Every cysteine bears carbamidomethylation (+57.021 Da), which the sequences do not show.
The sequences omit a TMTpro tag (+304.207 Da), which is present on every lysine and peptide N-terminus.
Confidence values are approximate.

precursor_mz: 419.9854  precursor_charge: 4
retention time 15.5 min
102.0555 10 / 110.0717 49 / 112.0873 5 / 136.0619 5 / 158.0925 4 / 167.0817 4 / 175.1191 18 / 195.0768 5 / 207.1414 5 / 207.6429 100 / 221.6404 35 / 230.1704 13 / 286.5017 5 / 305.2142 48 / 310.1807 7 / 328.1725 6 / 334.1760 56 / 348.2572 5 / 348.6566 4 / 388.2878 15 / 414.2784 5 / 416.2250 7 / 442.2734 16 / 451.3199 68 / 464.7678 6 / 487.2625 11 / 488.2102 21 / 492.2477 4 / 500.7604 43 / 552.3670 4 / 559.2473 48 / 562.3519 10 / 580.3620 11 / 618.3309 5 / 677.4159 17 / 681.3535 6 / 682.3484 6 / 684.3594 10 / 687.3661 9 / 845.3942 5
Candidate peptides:
* HASREDPEK - 98%
Mods: only the fixed ones
Theoretical neutral mass: 1675.9139 Da
Mass error: -0.8 ppm
Intensity explained: 56%
Order taken from the database: A2-D6
Assignments:
102.0555: immonium E
110.0717: immonium H
112.0873: immonium R-NH3
221.6404: b_1++
305.2142: whole tag
334.1760: b_6+++
414.2784: a_1+
442.2734: b_1+
451.3199: y_1+
488.2102: int. SRED
492.2477: b_6-NH3++
500.7604: b_6++
562.3519: y_2-H2O+
580.3620: y_2+
618.3309: y_8++
677.4159: y_3+

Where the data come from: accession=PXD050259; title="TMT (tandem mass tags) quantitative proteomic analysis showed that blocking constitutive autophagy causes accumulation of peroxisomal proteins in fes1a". The sample was prepared from Arabidopsis thaliana. Conditions of this sample: material: seedlings; medium: MS solid medium. Digestion of the proteins employed trypsin. Which instrument and fragmentation? Q Exactive HF and HCD.